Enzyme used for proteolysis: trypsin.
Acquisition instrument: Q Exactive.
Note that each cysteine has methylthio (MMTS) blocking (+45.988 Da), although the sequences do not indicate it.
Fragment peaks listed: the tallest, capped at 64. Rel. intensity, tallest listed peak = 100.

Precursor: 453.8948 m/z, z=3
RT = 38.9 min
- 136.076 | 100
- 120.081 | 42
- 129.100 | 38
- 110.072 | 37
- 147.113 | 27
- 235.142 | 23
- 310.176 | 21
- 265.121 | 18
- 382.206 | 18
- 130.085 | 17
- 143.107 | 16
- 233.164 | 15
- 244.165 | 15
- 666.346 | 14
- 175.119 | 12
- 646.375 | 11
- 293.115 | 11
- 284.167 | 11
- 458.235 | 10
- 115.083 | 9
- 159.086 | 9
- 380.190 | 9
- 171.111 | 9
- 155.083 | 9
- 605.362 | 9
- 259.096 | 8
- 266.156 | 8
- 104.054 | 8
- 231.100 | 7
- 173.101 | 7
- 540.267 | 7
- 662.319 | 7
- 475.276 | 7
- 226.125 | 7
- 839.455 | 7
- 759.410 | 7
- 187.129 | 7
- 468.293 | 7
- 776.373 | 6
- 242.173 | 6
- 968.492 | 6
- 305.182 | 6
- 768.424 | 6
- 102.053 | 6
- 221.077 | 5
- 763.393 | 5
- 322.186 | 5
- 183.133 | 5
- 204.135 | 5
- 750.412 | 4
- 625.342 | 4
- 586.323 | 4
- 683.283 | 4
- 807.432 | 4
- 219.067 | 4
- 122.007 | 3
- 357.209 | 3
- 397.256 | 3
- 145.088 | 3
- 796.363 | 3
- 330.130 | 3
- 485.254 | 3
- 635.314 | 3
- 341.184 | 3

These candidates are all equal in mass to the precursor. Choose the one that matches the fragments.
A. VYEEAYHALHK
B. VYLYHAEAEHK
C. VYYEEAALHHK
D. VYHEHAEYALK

It is A, VYEEAYHALHK. Matched b and y ions per candidate: 8 for A, 2 for B, 3 for C and 2 for D.

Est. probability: 99%
Peak labels: 110.072 immonium H, 130.085 y1-NH3, 136.076 immonium Y, 147.113 y1, 235.142 a2, 284.167 y2, 322.186 internal-HAL, 330.130 internal-EEA, 397.256 y3, 468.293 y4, 485.254 internal-YHAL, 540.267 y9-H2O^2, 605.362 y5, 768.424 y6, 839.455 y7, 968.492 y8